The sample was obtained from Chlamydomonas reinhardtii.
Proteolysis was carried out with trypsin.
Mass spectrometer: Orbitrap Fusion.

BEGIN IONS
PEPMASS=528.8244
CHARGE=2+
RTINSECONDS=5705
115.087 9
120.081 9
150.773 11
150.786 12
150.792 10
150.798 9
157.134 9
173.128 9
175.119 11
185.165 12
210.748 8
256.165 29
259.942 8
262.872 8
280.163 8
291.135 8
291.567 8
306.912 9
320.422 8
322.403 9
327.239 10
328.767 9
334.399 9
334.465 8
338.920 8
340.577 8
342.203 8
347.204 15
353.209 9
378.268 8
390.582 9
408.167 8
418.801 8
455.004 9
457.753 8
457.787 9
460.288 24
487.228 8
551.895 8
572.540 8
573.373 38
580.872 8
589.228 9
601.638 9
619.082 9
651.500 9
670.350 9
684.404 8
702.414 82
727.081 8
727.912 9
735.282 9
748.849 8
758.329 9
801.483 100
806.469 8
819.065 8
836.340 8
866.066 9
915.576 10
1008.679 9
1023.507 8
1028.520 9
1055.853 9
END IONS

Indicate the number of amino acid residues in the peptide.
Residues: 10.

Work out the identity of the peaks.
115.087 a2, 175.119 y1, 256.165 b3, 342.203 internal IVE, 347.204 y3, 457.787 y8^2, 460.288 y4, 573.373 y5, 684.404 y6-H2O, 702.414 y6, 801.483 y7

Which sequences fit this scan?
AAIVELLTAR
Confidence: 99%
Other possibilities: none in contention